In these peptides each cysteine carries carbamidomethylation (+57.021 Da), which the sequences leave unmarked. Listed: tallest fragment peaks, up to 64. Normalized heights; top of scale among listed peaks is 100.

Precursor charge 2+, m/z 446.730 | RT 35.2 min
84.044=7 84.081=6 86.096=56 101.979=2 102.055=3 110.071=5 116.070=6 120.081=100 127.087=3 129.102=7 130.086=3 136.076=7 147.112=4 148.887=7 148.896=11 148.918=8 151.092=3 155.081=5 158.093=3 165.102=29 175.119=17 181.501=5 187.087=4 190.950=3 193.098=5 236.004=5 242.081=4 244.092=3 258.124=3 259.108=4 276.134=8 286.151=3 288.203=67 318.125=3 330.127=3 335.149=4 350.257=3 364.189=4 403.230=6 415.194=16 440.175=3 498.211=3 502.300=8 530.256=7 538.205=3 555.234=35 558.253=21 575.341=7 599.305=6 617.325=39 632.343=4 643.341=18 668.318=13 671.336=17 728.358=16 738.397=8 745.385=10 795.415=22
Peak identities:
175.119  y1 +R
288.203  y2 +I
403.230  y3 +D
502.300  y4 +V
617.325  y5 +D
745.385  y6 +Q
276.134  b2 +FQ
158.093  y1-NH3
728.358  y6-NH3
364.189  y6-H2O 2+
258.124  b2-H2O
259.108  b2-NH3
244.092  internal-QD
330.127  internal-DVD
84.044  Imm-Q-NH3
86.096  Imm-L/I
120.081  Imm-F
Putative peptide: FQDVDIR
Match probability: 99%
Share of listed intensity explained: 52% | Bonds covered: 6 of 6 | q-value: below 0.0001 | From protein: Ribosomal protein RPS16 (RPS16, A0A125YT03) | Taxon: Toxoplasma gondii | Neutral mass: 891.445 Da | Stretches of unproven order: none

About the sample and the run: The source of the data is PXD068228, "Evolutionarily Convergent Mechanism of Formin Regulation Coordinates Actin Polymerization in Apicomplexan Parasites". Species of origin: Toxoplasma gondii ME49. enzyme=trypsin. Acquisition was done on Orbitrap Eclipse.